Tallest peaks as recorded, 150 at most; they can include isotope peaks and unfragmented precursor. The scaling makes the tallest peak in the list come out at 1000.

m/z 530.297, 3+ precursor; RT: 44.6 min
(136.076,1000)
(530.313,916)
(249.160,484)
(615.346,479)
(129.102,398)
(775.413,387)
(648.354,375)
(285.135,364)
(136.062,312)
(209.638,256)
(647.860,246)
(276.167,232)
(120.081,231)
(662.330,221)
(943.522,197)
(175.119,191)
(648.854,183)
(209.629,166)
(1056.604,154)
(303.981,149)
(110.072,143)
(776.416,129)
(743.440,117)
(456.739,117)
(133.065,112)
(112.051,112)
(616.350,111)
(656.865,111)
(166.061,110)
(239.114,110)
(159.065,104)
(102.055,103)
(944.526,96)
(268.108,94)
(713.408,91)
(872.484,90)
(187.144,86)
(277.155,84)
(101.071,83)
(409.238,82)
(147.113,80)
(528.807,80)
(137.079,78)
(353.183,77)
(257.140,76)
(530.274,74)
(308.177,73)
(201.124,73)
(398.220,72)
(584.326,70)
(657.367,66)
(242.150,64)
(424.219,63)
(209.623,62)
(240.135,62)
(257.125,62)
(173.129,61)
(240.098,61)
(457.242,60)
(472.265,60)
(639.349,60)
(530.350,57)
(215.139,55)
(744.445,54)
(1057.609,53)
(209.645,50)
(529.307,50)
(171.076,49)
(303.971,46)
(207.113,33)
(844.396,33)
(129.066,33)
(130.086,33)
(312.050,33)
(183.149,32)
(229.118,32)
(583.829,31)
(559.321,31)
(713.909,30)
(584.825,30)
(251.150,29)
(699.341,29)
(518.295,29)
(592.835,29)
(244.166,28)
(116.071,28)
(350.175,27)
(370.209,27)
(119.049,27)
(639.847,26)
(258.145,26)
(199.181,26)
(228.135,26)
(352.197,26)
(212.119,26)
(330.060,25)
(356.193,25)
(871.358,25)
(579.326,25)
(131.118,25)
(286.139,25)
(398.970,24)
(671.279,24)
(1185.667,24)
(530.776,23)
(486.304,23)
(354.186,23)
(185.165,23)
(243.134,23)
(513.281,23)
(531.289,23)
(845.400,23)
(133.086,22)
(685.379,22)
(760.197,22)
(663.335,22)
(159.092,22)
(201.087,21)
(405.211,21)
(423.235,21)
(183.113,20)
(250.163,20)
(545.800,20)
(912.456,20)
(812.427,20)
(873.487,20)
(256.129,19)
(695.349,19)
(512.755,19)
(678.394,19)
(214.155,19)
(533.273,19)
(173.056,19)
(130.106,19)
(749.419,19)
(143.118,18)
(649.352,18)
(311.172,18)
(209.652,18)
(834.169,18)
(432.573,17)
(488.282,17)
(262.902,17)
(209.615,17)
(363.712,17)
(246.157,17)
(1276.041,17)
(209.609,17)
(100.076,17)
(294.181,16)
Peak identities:
mz,ion
175.119,y1 +R
276.167,y2 +T
518.295,y4 +LE
615.346,y5 +P
308.177,y5^2
743.440,y6 +K
872.484,y7 +E
943.522,y8 +A
472.265,y8^2
1056.604,y9 +L
656.865,y11^2 +QQ
713.408,y12^2 +L
277.155,b2 +YL
405.211,b3 +Q
533.273,b4 +Q
592.835,b10^2
363.712,y6-NH3^2
647.860,y11-H2O^2
583.829,b10-H2O^2
584.326,b10-NH3^2
648.354,b11-H2O^2
249.160,a2
201.087,int(AE)
214.155,int(LQ-CO)
215.139,int(LE-CO)
240.135,int(EK-H2O)
242.150,int(LQ)
243.134,int(LE)
257.125,int(QQ)
258.145,int(EK)
370.209,int(LQQ)
101.071,immonium Q
102.055,immonium E
136.076,immonium Y
137.079,immonium Y+i
250.163,a2+i
584.825,b10-NH3^2+i
616.350,y5+i
648.854,b11-H2O^2+i
649.352,b11-H2O^2+2i
657.367,y11^2+i
713.909,y12^2+i
744.445,y6+i
873.487,y7+i
944.526,y8+i
1057.609,y9+i
Proposed sequence: YLQQLAEKPLETR
Posterior probability: 0.99
Modified residues: none
Molecular formula: C71H117N19O22
Monoisotopic mass: 1587.8621 Da
Intensity explained: 43%
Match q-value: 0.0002
From protein: AMP deaminase 2 (Ampd2, Q9DBT5)
Order taken from the database: none

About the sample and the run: The sample analysed here came from Mus musculus. Sample conditions: material: brain hemisphere dissociated cells; genotype: wild type (R6/2 littermate); treatment: not cross-linked; extract: oligo(dT) pull-down of RNA-bound peptides; method: Q Exactive HF, C18 nanoLC, DDA. Protein cleavage by trypsin. The data were collected using HCD fragmentation.